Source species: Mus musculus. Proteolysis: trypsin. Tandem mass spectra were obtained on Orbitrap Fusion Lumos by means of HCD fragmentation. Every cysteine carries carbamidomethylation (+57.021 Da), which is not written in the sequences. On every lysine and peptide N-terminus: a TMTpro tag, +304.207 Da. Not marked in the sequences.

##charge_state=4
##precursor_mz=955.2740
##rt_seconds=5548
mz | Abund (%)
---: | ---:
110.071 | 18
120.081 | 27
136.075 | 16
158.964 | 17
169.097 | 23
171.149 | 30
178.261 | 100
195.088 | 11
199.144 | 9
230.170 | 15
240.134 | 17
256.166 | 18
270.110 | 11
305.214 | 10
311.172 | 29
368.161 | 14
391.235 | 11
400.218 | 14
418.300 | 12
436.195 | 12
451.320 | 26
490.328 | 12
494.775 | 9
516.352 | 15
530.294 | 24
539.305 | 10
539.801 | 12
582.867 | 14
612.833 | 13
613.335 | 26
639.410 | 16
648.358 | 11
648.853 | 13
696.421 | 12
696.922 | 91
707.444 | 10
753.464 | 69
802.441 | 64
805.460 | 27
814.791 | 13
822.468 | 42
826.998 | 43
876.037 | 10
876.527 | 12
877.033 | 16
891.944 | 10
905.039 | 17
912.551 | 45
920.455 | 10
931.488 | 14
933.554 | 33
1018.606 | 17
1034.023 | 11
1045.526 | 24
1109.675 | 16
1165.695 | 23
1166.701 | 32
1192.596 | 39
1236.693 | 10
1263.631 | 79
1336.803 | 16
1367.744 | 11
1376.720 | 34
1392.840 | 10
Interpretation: IKEAGGIDLFVGGIGPDGHIAFNEPGSSLVSR (0.99)
Monoisotopic mass: 3817.0660 Da | Cleavages seen: 19 of 31 | Protein match: Glucosamine-6-phosphate deaminase 2 (Gnpda2, Q9CRC9) | Organism: Mus musculus
Interpreted peaks: 110.07 = imm H, 120.08 = imm F, 195.09 = int GH, 270.11 = int GPD, 305.21 = cleaved tag, 418.30 = b1, 490.33 = b3^2+, 582.87 = b6^2+, 639.41 = b7^2+, 648.36 = y6, 696.92 = b8^2+, 753.46 = b9^2+, 802.44 = y8, 814.79 = b19^3+, 827.00 = b10^2+, 876.53 = b11^2+, 877.03 = b11^2+ iso1, 891.94 = y17^2+, 905.04 = b12^2+, 920.46 = y18^2+, 931.49 = y9, 933.55 = b13^2+, 1018.61 = b15^2+, 1034.02 = y21^2+, 1045.53 = y10, 1192.60 = y11, 1263.63 = y12, 1376.72 = y13, 1392.84 = b8